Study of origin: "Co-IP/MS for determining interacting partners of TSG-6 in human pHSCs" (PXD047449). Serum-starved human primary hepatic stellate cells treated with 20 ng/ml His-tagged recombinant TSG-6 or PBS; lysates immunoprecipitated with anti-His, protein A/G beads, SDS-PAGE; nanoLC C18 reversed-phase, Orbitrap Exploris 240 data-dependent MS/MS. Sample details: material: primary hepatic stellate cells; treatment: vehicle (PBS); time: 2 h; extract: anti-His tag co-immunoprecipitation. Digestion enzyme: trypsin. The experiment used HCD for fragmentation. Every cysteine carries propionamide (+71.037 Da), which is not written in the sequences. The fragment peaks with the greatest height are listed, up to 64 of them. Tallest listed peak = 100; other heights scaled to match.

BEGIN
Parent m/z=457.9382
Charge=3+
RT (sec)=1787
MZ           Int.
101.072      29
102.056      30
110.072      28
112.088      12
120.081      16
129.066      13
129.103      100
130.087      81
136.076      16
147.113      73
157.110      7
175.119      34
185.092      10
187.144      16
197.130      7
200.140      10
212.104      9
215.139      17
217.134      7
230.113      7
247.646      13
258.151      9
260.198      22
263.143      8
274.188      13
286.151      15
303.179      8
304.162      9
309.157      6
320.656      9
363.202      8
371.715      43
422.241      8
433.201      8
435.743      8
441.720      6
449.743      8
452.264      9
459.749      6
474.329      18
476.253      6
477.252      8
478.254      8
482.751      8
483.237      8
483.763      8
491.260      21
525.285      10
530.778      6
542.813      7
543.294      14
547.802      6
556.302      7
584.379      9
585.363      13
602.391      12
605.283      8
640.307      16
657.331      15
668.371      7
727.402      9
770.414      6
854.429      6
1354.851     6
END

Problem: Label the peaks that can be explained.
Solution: {"147.113": "y1 +K", "260.198": "y2 +L", "187.144": "y3++ +L", "474.329": "y4 +T", "602.391": "y5 +Q", "286.151": "b2 +RE", "543.294": "b4 +KE", "657.331": "b5 +N", "770.414": "b6 +I", "449.743": "b7++ +Q", "129.103": "y1-H2O", "130.087": "y1-NH3", "584.379": "y5-H2O", "585.363": "y5-NH3", "525.285": "b4-H2O", "263.143": "b4-H2O++", "640.307": "b5-NH3", "320.656": "b5-NH3++", "491.260": "b8-H2O++", "547.802": "b9-H2O++", "452.264": "p-NH3+++", "101.072": "Imm-Q", "102.056": "Imm-E", "112.088": "Imm-R-NH3"}

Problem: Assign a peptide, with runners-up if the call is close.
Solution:
1) REKENIQTLLK (near certain, 99%)